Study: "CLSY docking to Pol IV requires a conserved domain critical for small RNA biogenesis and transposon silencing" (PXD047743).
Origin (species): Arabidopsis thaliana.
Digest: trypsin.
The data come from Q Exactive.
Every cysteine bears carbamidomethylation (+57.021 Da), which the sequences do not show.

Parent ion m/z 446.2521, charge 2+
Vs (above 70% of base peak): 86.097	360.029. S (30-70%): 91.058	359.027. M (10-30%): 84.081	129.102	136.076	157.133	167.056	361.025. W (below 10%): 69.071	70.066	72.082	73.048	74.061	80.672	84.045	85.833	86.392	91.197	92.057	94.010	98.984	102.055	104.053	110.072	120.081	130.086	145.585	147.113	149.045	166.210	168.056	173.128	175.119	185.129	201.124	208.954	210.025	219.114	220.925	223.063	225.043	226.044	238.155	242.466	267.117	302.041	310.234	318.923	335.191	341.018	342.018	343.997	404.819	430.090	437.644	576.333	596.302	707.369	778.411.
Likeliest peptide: IAMIQTSK
Chance of being right: 0.98
Next best: none
Modified residues: none; Molecular formula: C38H70N10O12S; Calculated mass: 890.4895 Da; Precursor error: +0.1 ppm; Backbone bonds with an ion: 5 of 7; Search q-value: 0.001; From protein: 8-amino-7-oxononanoate synthase (MZB10.8, Q9SS82); Position in protein: 67-74
Assigned peaks:
74.061 immonium T
84.045 immonium Q-NH3
84.081 immonium K-NH3
86.097 immonium L/I
104.053 immonium M
129.102 y1-H2O
130.086 y1-NH3
147.113 y1
157.133 a2
185.129 b2
335.191 y3
576.333 y5
707.369 y6
778.411 y7